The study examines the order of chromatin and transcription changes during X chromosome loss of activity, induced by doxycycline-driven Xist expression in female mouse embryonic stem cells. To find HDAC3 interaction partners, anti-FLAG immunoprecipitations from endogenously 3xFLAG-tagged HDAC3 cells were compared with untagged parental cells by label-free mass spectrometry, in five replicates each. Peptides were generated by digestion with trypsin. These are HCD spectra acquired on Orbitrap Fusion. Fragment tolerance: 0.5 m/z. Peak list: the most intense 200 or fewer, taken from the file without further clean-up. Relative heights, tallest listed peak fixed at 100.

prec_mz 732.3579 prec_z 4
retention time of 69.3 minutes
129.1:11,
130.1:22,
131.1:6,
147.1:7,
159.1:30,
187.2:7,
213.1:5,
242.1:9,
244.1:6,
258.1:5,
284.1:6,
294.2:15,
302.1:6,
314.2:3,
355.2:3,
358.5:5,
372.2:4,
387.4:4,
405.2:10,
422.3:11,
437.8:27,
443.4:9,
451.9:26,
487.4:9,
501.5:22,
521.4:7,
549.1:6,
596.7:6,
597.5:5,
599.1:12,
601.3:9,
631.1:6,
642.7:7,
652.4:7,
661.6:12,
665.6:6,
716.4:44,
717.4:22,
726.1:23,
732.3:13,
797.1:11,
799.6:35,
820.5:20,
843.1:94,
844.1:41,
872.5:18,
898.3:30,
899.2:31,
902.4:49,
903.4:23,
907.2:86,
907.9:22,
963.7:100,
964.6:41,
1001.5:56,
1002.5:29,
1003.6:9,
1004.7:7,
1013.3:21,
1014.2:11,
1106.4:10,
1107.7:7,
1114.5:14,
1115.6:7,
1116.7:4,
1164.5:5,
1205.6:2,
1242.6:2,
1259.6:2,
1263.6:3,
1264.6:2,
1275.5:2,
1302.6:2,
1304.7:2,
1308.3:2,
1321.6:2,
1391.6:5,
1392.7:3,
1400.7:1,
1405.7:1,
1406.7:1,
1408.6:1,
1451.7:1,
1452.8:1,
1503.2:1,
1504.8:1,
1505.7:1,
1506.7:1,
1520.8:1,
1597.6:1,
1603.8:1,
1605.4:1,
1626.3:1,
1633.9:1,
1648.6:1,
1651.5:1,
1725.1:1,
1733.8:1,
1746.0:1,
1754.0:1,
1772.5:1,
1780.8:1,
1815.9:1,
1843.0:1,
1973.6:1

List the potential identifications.
SRQTQDWVLQSFEETRDPAMVQFK
Certainty: 99%

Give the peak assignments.
  129.1 y1-H2O
  130.1 y1-NH3
  147.1 y1
  159.1 imm. W
  244.1 b2
  294.2 y2
  355.2 b3-NH3
  372.2 b3
  405.2 y3-NH3
  422.3 y3
  451.9 b7^2
  501.5 b8^2
  521.4 y4
  599.1 y15-H2O^3
  601.3 b5
  642.7 y16^3
  652.4 y5
  661.6 y11^2
  665.6 b11^2
  716.4 b6
  717.4 b6 M+1
  726.1 y12^2
  799.6 y13^2
  820.5 y7
  843.1 y14^2
  902.4 b7
  903.4 b7 M+1
  907.2 y15^2
  963.7 y16^2
  1001.5 b8
  1002.5 b8 M+1
  1013.3 y17^2
  1106.4 y18^2
  1114.5 b9
  1115.6 b9 M+1
  1242.6 b10
  1321.6 y11